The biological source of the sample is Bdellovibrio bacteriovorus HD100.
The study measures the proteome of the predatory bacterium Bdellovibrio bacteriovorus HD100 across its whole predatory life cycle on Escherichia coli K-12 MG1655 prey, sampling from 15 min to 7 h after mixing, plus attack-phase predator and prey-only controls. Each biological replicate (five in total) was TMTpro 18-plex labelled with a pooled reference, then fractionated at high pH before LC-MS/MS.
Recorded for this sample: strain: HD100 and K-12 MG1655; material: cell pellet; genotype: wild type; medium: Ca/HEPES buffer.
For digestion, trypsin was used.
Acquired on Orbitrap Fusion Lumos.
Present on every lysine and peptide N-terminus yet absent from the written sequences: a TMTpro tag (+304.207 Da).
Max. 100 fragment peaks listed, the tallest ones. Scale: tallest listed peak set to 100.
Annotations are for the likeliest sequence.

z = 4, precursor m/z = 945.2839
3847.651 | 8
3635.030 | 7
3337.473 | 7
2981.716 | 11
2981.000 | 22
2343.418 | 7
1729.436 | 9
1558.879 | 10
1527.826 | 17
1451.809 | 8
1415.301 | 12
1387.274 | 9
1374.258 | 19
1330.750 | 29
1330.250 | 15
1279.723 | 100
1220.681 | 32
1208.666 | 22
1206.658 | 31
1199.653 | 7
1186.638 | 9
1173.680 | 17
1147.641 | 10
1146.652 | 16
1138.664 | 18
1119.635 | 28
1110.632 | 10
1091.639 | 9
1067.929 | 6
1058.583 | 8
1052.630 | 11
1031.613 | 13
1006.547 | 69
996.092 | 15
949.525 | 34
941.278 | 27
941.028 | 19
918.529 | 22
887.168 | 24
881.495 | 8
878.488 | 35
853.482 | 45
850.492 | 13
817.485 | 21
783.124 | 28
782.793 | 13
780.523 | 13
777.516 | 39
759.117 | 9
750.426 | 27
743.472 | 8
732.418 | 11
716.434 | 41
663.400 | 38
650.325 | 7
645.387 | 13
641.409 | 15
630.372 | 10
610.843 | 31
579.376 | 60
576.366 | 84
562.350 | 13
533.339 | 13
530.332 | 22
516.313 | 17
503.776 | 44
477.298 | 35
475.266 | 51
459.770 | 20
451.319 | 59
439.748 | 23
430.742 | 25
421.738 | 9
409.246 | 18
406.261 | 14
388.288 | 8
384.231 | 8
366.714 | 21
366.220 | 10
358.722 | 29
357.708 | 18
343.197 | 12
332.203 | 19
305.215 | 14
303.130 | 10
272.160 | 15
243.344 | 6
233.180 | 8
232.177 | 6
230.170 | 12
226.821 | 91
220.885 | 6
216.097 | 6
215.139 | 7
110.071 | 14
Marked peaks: 451.319 y1 +K, 579.376 y2 +Q, 716.434 y3 +H, 358.722 y3++, 817.485 y4 +T, 409.246 y4++, 918.529 y5 +T, 459.770 y5++, 1031.613 y6 +I, 516.313 y6++, 1146.652 y7 +D, 630.372 y8++ +L, 1558.879 y11 +GEI, 996.092 y12++ +K, 1052.630 y13++ +I, 759.117 y15+++ +GN, 1173.680 y16++ +A, 782.793 y16+++, 1279.723 y18++ +PD, 853.482 y18+++, 1330.250 y19++ +T, 887.168 y19+++, 1415.301 y21++ +GL, 406.261 b1 +T, 477.298 b2 +A, 576.366 b3 +V, 663.400 b4 +S, 750.426 b5 +S, 878.488 b6 +Q, 949.525 b7 +A, 1006.547 b8 +G, 1119.635 b9 +L, 1220.681 b10 +T, 1110.632 b17++, 1374.258 b22++, 562.350 y2-NH3, 645.387 b4-H2O, 732.418 b5-H2O, 850.492 a6, 1091.639 a9, 941.028 precursor-NH3++++, 215.139 int. LT, 216.097 int. SQ, 272.160 int. GLT, 303.130 int. SSQ, 343.197 int. AGLT, 110.071 immonium H, 305.215 tag ion, 783.124 y16+++ M+1, 941.278 precursor-NH3++++ M+1, 1330.750 y19++ M+1
Rank 1: TAVSSQAGLTPDAGNIKGEILDITTHQK, probability 0.99
PTMs: only the fixed ones | Elemental formula: C146[13C]21H280N38[15N]6O53 | Calculated monoisotopic mass: 3777.1094 Da | Precursor error: -0.8 ppm | Cleavages seen: 23 of 27 | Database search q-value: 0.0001 | Organism: Bdellovibrio bacteriovorus | Measured neutral mass: 3777.106 Da